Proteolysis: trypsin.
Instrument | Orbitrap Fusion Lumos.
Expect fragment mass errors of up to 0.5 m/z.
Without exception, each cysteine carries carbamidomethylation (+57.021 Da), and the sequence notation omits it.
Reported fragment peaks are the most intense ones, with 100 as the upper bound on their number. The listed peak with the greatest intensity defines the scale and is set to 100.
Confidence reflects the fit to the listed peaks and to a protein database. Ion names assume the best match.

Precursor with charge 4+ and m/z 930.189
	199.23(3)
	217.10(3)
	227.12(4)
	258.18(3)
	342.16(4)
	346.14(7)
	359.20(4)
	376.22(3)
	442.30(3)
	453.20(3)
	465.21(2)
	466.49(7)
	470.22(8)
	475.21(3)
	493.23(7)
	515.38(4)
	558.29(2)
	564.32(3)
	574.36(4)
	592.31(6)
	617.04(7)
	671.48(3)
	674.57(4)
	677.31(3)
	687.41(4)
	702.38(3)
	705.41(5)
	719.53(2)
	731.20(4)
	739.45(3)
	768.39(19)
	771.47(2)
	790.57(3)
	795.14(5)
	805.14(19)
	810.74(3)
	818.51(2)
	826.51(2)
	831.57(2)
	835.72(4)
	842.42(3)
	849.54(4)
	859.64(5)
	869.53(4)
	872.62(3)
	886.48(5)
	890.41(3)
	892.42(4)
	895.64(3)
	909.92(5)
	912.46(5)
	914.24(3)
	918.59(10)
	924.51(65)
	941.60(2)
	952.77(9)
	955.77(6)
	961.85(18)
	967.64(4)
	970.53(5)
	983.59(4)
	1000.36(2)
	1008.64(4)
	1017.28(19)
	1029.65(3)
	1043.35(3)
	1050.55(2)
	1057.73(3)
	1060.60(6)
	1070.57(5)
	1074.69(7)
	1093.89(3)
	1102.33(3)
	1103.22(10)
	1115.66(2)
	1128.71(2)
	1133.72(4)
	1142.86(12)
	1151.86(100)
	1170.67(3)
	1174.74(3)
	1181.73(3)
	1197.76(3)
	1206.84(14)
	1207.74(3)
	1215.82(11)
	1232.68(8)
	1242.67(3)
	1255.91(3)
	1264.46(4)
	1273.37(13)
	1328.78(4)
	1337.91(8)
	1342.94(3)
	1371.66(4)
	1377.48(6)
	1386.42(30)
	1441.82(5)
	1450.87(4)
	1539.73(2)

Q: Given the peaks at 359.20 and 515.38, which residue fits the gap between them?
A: Spacing 156.18 -> arginine (R), residue mass 156.10.

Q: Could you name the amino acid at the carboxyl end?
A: Arginine, written R.

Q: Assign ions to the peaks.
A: 359.20 -> y3+, 515.38 -> y4+, 1133.72 -> y10+, 1232.68 -> y11+, 952.77 -> y16++, 1017.28 -> y17++, 1074.69 -> y18++, 1103.22 -> y19++, 1151.86 -> y20++, 768.39 -> y20+++, 1215.82 -> y21++, 1273.37 -> y22++, 1386.42 -> y24++, 924.51 -> y24+++, 1450.87 -> y25++, 217.10 -> b2+, 346.14 -> b3+, 493.23 -> b4+, 592.31 -> b5+, 705.41 -> b6+, 818.51 -> b7+, 1142.86 -> y20-H2O++, 1206.84 -> y21-H2O++, 918.59 -> y24-H2O+++, 475.21 -> b4-H2O+, 687.41 -> b6-H2O+, 805.14 -> y21-H2O+++ or y21-NH3+++, 961.85 -> y25-H2O+++ or y25-NH3+++

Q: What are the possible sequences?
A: SEEFVLLEPEDQPGDEWEKLDVSDTEADRIAR
Estimated probability: 99%

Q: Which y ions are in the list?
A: y3, y4, y10, y11, y16, y17, y18, y19, y20, y21, y22, y24 and y25.

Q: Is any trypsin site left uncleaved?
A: The count is 2, after K19 and R29.

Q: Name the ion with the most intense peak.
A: Ion: y20++. m/z: 1151.86. Corresponds to the last 20 residues (PGDEWEKLDVSDTEADRIAR), charge 2+.